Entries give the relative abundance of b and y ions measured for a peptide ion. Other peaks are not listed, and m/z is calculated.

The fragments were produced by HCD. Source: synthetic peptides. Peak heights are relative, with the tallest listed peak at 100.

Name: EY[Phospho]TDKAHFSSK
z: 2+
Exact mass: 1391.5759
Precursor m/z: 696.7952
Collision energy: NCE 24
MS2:
> 147.113 19 y1
> 234.145 50 y2
> 321.177 94 y3
> 373.080 50 b2
> 468.245 100 y4
> 474.127 14 b3
> 510.759 16 y9++
> 580.226 16 b9++
> 589.154 38 b4
> 605.304 67 y5
> 623.742 27 b10++
> 632.274 66 y10++
> 676.341 95 y6
> 717.249 28 b5
> 788.286 20 b6
> 804.436 75 y7
> 919.463 30 y8
> 925.345 55 b7
> 1020.511 66 y9
> 1072.414 50 b8
> 1159.446 18 b9
> 1246.478 16 b10

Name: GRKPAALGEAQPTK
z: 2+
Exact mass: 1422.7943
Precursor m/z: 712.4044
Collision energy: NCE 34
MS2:
> 147.113 31 y1
> 214.130 9 b2
> 248.160 27 y2
> 342.225 7 b3
> 345.213 98 y3
> 440.754 4 b9++
> 476.272 15 b10++
> 540.301 19 b11++
> 544.309 6 y5
> 581.352 4 b6
> 588.828 4 b12++
> 694.436 10 b7
> 880.500 22 b9
> 914.494 4 y9
> 951.537 28 b10
> 1079.596 100 b11
> 1082.584 9 y11

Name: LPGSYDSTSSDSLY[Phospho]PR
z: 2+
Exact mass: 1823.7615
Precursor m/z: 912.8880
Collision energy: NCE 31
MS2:
> 175.119 17 y1
> 268.166 5 b3
> 272.172 22 y2
> 355.198 5 b4
> 515.201 7 y3
> 633.288 17 b6
> 715.317 42 y5
> 830.344 7 y6
> 856.346 100 y15++
> 917.376 17 y7
> 1004.408 30 y8
> 1105.456 22 y9
> 1192.488 38 y10
> 1307.515 36 y11
> 1470.578 9 y12
> 1614.632 8 y14